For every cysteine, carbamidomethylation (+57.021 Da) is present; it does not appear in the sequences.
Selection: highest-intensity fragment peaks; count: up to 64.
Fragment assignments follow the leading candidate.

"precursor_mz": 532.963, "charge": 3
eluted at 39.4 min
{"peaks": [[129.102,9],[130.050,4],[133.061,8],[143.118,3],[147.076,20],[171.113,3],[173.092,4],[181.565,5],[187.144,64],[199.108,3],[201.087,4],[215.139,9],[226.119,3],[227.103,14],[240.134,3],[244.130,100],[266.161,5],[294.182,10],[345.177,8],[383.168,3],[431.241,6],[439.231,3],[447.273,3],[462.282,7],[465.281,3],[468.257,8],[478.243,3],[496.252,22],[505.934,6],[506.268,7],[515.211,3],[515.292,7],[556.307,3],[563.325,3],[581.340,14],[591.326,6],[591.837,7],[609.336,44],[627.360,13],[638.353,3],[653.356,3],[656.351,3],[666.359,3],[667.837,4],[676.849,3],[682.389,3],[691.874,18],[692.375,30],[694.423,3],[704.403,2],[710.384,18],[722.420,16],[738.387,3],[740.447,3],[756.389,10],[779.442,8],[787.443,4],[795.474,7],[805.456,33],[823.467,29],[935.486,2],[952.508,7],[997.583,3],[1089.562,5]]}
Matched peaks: y2+ +KF = 294.182, y3+ +H = 431.241, y5+ +PV = 627.360, y6+ +I = 740.447, y8+ +EK = 997.583, y9++ +Q = 563.325, y10++ +G = 591.837, y11++ +E = 656.351, y12++ +A = 691.874, b2+ +TI = 215.139, b9-H2O+ = 952.508, a2+ = 187.144, internal-IPVH = 447.273, internal-PVHK = 462.282
Best hit: TIAEGQEKIPVHKF
Confidence in the match: very strong
PTMs: none
Intensity explained: 23%
Backbone bonds with an ion: 9 of 13
Source protein: Glutaminase kidney isoform, mitochondrial (GLS, O94925)
Position in protein: 146-159
Taxon: Homo sapiens

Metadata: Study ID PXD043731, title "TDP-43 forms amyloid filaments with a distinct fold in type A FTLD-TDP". Biological source: Homo sapiens. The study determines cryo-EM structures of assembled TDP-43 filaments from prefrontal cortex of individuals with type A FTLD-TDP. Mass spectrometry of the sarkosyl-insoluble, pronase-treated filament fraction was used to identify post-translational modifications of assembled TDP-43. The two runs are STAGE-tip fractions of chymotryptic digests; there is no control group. Digestion: chymotrypsin. For these measurements the instrument was Orbitrap Eclipse and fragmentation was done by HCD.